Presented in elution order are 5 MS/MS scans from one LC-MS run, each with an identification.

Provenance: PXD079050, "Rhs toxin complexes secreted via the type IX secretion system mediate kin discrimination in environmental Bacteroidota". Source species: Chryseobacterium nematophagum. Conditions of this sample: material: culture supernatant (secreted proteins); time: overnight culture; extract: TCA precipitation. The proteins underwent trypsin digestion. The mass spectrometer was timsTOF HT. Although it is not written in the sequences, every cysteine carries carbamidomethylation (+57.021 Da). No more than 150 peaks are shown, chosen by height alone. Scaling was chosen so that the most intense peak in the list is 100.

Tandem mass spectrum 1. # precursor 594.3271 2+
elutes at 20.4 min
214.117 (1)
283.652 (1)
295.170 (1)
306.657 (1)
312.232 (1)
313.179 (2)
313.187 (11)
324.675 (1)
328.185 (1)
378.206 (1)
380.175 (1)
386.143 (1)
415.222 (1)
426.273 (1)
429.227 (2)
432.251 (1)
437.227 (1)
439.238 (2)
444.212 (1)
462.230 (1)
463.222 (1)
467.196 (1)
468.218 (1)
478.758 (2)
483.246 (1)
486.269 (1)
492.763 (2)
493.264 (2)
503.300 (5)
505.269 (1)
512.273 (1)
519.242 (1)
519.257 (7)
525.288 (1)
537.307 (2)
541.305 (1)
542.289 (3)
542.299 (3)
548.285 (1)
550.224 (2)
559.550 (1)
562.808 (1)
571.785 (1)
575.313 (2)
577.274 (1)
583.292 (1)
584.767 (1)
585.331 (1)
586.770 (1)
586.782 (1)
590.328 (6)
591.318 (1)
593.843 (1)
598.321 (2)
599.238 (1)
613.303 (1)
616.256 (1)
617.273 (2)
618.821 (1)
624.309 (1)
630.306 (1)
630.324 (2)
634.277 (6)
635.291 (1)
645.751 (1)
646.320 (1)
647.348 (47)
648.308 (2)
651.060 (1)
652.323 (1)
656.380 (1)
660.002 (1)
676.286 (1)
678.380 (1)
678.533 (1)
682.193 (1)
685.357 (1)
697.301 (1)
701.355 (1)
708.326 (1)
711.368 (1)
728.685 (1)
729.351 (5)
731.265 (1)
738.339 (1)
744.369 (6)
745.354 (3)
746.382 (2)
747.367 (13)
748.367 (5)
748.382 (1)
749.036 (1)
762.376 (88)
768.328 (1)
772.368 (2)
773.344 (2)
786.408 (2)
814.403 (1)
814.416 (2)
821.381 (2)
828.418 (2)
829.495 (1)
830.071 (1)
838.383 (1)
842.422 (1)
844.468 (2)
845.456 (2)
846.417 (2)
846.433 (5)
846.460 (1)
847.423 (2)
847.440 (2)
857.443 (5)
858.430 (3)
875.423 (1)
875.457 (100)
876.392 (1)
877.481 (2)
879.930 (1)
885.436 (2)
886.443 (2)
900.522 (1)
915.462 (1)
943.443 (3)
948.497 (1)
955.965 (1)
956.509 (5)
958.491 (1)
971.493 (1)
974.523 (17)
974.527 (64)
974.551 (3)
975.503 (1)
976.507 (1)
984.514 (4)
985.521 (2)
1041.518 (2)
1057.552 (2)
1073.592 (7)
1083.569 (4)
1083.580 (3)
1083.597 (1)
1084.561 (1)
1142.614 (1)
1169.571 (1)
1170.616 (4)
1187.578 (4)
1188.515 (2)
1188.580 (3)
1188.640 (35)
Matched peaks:
| m/z | ion |
|---|---|
| 214.117 | b2 |
| 312.232 | VVL internal |
| 313.187 | b3 |
| 328.185 | VLD internal |
| 426.273 | b4 |
| 429.227 | y8-H2O^2 |
| 432.251 | y3 |
| 478.758 | y9-H2O^2 |
| 486.269 | y4-NH3 |
| 503.300 | y4 |
| 512.273 | b10-H2O^2 |
| 537.307 | y10^2 |
| 541.305 | b5 |
| 590.328 | y5 |
| 598.321 | b6 |
| 630.324 | y6-NH3 |
| 647.348 | y6 |
| 685.357 | b7 |
| 744.369 | y7-H2O |
| 745.354 | y7-NH3 |
| 762.376 | y7 |
| 857.443 | y8-H2O |
| 858.430 | y8-NH3 |
| 875.457 | y8 |
| 885.436 | b9 |
| 886.443 | b9 iso1 |
| 956.509 | y9-H2O |
| 974.527 | y9 |
| 1041.518 | b10 |
| 1073.592 | y10 |
Ranking:
1. NVVLDGSAERK, almost certain, 99%
Error: +7.6 ppm | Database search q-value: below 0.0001

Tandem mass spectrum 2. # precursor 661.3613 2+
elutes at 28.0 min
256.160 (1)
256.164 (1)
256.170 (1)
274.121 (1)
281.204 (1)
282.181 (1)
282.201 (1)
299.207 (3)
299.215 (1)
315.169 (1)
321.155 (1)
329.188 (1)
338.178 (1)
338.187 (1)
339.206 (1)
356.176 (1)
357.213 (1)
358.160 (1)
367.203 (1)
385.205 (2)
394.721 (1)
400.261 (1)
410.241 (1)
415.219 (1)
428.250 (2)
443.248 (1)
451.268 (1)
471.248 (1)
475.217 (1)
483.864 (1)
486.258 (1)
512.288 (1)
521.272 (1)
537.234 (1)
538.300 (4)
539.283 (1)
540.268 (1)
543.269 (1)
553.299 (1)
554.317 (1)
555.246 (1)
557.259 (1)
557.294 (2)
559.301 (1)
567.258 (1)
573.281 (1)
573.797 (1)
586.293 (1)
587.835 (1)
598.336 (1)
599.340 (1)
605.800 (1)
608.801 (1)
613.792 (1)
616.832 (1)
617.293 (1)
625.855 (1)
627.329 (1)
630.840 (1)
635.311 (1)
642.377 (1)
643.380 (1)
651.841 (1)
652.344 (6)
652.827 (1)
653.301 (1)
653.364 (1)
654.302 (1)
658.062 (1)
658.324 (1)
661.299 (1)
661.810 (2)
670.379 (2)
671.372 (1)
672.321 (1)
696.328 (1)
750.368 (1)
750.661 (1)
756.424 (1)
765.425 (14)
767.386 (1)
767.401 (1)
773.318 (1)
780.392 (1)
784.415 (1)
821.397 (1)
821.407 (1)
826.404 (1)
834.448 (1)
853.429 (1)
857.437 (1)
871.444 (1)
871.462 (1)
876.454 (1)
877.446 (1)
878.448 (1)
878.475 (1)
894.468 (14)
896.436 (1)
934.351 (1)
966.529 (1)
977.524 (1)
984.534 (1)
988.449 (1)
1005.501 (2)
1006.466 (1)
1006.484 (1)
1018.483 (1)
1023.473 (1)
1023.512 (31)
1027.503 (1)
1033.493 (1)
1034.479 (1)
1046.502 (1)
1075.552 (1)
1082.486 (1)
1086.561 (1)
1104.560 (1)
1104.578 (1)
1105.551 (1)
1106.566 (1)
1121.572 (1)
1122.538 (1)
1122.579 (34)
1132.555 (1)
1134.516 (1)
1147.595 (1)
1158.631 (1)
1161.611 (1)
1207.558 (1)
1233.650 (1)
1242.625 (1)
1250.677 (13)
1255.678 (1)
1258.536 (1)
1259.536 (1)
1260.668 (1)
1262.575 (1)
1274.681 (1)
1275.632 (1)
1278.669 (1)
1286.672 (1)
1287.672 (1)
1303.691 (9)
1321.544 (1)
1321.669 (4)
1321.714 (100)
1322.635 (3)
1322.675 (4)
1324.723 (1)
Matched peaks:
| m/z | ion |
|---|---|
| 282.181 | b3-NH3 |
| 299.207 | b3 |
| 315.169 | LNS internal |
| 321.155 | y2-NH3 |
| 338.187 | y2 |
| 339.206 | KVE-H2O internal |
| 357.213 | KVE internal |
| 358.160 | VEE internal |
| 410.241 | b4-H2O |
| 428.250 | b4 |
| 451.268 | y3 |
| 471.248 | VEEL internal |
| 486.258 | KVEE internal |
| 521.272 | y4-NH3 |
| 538.300 | y4 |
| 539.283 | b5-H2O |
| 540.268 | b5-NH3 |
| 557.294 | b5 |
| 616.832 | y10-H2O^2 |
| 635.311 | y5-NH3 |
| 652.344 | y5 |
| 670.379 | b6 |
| 756.424 | a7 |
| 765.425 | y6 |
| 767.401 | b7-NH3 |
| 784.415 | b7 |
| 871.462 | b8 |
| 876.454 | y7-H2O |
| 877.446 | y7-NH3 |
| 878.448 | y7-NH3 iso1 |
| 894.468 | y7 |
| 966.529 | b9-H2O |
| 984.534 | b9 |
| 1005.501 | y8-H2O |
| 1006.484 | y8-NH3 |
| 1023.512 | y8 |
| 1104.578 | y9-H2O |
| 1105.551 | y9-NH3 |
| 1122.579 | y9 |
| 1147.595 | b10 |
| 1233.650 | y10-NH3 |
| 1250.677 | y10 |
| 1321.714 | precursor |
Ranking:
1. AKVEELNSIYR, almost certain, 99%
Error: +3.2 ppm | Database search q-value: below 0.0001

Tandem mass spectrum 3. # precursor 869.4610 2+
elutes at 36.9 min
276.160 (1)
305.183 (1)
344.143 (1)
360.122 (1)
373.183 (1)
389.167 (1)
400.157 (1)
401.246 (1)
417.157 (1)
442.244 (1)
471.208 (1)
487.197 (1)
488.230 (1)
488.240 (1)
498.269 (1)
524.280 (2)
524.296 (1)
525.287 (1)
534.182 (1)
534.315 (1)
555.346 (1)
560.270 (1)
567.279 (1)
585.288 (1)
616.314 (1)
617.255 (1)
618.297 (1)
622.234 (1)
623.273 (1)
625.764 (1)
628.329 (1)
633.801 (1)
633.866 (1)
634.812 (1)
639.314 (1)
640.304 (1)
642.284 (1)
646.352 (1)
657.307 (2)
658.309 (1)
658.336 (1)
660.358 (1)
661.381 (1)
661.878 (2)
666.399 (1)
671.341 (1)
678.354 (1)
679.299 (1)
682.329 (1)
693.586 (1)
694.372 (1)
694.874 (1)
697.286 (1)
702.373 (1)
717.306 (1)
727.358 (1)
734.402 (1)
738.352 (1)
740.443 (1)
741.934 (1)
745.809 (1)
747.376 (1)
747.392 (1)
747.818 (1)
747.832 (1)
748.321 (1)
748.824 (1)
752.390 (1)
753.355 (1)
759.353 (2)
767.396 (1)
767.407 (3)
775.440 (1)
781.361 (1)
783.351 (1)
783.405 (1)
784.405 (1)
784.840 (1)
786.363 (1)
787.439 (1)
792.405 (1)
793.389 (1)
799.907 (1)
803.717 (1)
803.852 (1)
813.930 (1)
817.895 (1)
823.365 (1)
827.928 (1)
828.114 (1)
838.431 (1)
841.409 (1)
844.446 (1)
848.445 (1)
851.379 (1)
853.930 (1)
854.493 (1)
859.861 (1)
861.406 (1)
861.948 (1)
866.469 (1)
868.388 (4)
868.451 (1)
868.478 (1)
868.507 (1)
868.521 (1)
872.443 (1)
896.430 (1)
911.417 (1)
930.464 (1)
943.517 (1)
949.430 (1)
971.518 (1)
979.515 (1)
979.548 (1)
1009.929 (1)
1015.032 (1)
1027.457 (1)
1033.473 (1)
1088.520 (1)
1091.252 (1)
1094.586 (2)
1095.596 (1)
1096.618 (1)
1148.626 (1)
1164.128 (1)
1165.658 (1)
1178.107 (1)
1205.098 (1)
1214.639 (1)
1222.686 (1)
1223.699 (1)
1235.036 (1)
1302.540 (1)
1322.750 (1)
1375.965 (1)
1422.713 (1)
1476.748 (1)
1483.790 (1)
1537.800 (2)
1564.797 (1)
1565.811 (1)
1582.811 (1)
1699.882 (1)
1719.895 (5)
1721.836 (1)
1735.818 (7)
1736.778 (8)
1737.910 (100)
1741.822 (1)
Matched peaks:
| m/z | ion |
|---|---|
| 389.167 | a4 |
| 417.157 | b4 |
| 524.280 | y4 |
| 639.314 | y5 |
| 658.336 | b12^2 |
| 661.381 | y11^2 |
| 759.353 | b7 |
| 767.407 | y6 |
| 783.405 | y13^2 |
| 844.446 | a8 |
| 866.469 | y7 |
| 872.443 | b8 |
| 943.517 | a9 |
| 971.518 | b9 |
| 979.548 | y8 |
| 1094.586 | y9 |
| 1095.596 | y9 iso1 |
| 1214.639 | b11 |
| 1222.686 | y10 |
| 1223.699 | y10 iso1 |
| 1737.910 | precursor |
Ranking:
1. ATDEVKDLVKDTFTR, highly likely, 90%
Error: +7.5 ppm | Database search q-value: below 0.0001

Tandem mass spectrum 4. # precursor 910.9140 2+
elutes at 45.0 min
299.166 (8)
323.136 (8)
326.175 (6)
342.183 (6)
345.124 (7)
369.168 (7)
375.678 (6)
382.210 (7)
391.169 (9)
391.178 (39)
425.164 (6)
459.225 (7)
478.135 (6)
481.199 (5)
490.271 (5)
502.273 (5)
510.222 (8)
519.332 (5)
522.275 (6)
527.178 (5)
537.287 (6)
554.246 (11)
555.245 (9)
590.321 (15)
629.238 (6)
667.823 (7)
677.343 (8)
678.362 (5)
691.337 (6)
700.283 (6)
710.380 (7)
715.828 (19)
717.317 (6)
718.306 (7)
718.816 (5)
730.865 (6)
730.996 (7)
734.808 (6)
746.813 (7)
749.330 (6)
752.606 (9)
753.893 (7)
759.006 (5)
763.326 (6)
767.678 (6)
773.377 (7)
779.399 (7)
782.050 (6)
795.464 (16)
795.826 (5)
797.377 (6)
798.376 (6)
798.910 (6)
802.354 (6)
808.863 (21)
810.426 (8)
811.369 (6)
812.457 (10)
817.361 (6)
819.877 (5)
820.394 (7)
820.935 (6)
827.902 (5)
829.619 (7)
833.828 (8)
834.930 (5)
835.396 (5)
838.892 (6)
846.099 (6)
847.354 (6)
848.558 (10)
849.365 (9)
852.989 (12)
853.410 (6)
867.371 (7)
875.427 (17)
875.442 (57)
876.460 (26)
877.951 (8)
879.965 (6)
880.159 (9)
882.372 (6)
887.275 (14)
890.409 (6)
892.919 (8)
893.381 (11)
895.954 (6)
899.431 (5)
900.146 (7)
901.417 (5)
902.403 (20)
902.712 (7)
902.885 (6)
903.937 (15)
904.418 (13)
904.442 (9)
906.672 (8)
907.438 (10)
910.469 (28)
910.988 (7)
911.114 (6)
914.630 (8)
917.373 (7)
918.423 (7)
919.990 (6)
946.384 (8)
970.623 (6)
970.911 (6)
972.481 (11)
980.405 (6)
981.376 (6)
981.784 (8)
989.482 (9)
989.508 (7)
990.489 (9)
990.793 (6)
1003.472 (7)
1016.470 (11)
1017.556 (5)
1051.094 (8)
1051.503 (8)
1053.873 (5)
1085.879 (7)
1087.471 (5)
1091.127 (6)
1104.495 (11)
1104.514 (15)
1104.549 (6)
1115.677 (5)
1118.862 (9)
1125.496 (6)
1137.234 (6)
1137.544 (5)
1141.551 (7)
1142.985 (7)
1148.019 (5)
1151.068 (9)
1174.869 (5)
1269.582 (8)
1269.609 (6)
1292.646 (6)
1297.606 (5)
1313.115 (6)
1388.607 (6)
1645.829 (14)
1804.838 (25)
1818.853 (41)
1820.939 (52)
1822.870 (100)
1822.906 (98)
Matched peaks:
| m/z | ion |
|---|---|
| 391.178 | b3 |
| 554.246 | b4 |
| 590.321 | y6 |
| 677.343 | y7 |
| 715.828 | y13^2 |
| 717.317 | b5 |
| 808.863 | y14^2 |
| 875.442 | y9 |
| 902.403 | precursor-NH3^2 |
| 946.384 | b7 |
| 972.481 | y10-NH3 |
| 989.482 | y10 |
| 990.489 | y10 iso1 |
| 1104.514 | y11 |
Ranking:
1. GFWYYDNPTSTIDGGK, almost certain, 99%
Error: +4.5 ppm | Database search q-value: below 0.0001 | Protein's organism: Chryseobacterium nematophagum

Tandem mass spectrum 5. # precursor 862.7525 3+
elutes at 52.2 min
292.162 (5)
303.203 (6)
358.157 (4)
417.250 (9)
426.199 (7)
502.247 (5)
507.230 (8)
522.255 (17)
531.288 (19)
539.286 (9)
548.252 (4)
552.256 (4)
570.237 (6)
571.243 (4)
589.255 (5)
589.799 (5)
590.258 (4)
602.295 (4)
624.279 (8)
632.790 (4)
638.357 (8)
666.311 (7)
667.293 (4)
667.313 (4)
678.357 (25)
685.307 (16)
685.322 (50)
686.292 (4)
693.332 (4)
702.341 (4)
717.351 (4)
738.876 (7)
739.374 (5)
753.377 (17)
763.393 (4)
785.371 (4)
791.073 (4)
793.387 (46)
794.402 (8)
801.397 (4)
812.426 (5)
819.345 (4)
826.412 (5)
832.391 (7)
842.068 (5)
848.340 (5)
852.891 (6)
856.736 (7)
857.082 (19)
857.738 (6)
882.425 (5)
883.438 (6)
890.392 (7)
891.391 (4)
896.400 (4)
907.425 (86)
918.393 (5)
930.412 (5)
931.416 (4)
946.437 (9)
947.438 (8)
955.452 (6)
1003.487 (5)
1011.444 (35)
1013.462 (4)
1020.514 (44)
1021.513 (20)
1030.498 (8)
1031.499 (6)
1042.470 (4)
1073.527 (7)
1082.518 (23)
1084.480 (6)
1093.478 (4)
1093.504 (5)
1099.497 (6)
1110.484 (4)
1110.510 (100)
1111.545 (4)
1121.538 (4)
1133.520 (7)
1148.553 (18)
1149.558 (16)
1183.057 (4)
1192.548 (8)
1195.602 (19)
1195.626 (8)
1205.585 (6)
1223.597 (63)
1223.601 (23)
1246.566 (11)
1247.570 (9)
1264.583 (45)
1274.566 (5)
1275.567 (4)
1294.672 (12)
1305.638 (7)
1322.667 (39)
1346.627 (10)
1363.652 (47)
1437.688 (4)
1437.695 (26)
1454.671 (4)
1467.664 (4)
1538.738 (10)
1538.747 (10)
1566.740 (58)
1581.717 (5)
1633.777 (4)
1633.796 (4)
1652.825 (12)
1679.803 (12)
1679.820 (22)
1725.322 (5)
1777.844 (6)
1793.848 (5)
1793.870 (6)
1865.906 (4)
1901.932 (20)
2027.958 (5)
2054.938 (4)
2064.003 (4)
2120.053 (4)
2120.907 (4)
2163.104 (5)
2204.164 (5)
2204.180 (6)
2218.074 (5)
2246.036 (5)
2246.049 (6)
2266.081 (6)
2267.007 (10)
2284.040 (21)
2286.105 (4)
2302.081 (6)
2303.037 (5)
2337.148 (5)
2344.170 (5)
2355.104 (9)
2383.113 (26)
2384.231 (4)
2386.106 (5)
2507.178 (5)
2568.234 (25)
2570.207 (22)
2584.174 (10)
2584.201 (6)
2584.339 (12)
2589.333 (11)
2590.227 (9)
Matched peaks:
| m/z | ion |
|---|---|
| 292.162 | b2 |
| 303.203 | y3 |
| 417.250 | y4 |
| 426.199 | PDNV internal |
| 502.247 | y9-NH3^2 |
| 522.255 | b4 |
| 531.288 | y5 |
| 539.286 | PDNVI internal |
| 624.279 | y11-NH3^2 |
| 632.790 | y11^2 |
| 678.357 | y6 |
| 685.322 | b5 |
| 738.876 | y13^2 |
| 739.374 | y13^2 iso1 |
| 793.387 | y7 |
| 857.082 | precursor-NH3^3 |
| 890.392 | y8-NH3 |
| 891.391 | y8-NH3 iso1 |
| 907.425 | y8 |
| 946.437 | b16-NH3^2 |
| 1003.487 | y9-NH3 |
| 1011.444 | b8 |
| 1020.514 | y9 |
| 1021.513 | y9 iso1 |
| 1082.518 | a9 |
| 1093.478 | b9-NH3 |
| 1110.510 | b9 |
| 1133.520 | b19-H2O^2 |
| 1183.057 | b20-H2O^2 |
| 1195.602 | a10 |
| 1205.585 | b10-H2O |
| 1223.597 | b10 |
| 1246.566 | y11-H2O |
| 1247.570 | y11-H2O iso1 |
| 1264.583 | y11 |
| 1294.672 | a11 |
| 1305.638 | b11-NH3 |
| 1322.667 | b11 |
| 1346.627 | y12-NH3 |
| 1363.652 | y12 |
| 1437.695 | b12 |
| 1538.738 | a13 |
| 1566.740 | b13 |
| 1679.820 | b14 |
| 1793.870 | b15 |
| 1901.932 | y17 |
| 2267.007 | b19-NH3 |
| 2284.040 | b19 |
| 2355.104 | a20 |
| 2383.113 | b20 |
Ranking:
1. YKTEYPDNVIVDELNDFNNVGK, almost certain, 99%
Error: +2.7 ppm | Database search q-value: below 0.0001 | Protein's organism: Chryseobacterium nematophagum